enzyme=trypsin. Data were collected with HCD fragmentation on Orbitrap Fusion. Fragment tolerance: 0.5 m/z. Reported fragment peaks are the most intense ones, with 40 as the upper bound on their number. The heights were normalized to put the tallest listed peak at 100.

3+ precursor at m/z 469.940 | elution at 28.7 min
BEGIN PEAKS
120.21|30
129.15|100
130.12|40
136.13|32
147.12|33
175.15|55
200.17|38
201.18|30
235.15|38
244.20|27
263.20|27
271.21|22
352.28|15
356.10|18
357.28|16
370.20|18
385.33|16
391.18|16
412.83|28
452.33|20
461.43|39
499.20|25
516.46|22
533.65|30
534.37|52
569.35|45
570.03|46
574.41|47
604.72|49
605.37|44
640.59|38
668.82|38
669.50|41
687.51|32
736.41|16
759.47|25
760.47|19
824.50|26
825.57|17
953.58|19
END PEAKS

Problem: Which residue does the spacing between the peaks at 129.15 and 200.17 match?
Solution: The gap equals 71.02 and corresponds to alanine (A), which has a residue mass of 71.04.

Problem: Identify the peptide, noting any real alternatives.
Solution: {"AGAAALEHLLASKR": "99%"}

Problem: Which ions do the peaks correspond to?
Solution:
b2: 129.15
y1: 175.15
y11(2+): 604.72
y5: 574.41
y10(2+): 569.35
y4: 461.43
y13(2+): 668.82
y12(2+): 640.59
b3: 200.17
y6: 687.51
y9(2+): 533.65
y7(2+): 412.83
y7: 824.50
b4: 271.21
y8: 953.58
y7 isotope: 825.57
b8-18(2+): 352.28

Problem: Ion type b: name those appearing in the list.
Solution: b2, b3 and b4.

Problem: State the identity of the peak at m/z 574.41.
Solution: The signal at m/z 574.41 is annotated y5: the last 5 residues (LASKR), charge 1+.

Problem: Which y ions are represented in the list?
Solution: y1, y4, y5, y6, y7, y8, y9, y10, y11, y12 and y13.